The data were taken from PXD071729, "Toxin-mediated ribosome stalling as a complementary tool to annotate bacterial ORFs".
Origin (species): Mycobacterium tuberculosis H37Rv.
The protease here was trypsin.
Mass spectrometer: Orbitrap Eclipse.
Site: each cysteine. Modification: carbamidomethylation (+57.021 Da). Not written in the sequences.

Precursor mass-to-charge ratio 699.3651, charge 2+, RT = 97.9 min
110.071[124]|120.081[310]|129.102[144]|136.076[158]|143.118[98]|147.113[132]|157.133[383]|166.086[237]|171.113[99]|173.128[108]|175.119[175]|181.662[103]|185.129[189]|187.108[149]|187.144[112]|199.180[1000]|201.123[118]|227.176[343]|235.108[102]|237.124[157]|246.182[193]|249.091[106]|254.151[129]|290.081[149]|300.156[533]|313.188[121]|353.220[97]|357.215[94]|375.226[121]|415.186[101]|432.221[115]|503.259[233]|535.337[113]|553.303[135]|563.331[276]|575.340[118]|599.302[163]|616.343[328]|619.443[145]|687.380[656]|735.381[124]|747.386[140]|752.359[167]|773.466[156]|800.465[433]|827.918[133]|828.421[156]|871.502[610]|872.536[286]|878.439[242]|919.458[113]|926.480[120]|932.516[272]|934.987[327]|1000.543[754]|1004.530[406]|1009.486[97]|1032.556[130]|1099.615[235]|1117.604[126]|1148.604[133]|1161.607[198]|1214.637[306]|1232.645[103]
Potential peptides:
1. AIQLHPLVCEAF 0.99
Modified residues: only the fixed ones
Elemental formula: C64H100N16O17S
Theoretical neutral mass: 1396.7173 Da
Matched intensity: 22%
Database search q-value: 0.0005
Source protein: DNA-directed RNA polymerase subunit beta' (rpoC, P9WGY7)
Species: Mycobacterium tuberculosis
Termini: one end was not made by the enzyme
Order not shown by the fragments: A1-I2, L4-H5, P6-L7
Fragment ions: a2 = 157.133; immonium F = 120.081; b11-H2O = 1214.637; b8 = 872.536; b5 = 563.331; y1 = 166.086; b10 = 1161.607; b2 = 185.129; y2 = 237.124; b7 = 773.466; b9 = 1032.556; immonium H = 110.071; b3 = 313.188; a5 = 535.337; b11 = 1232.645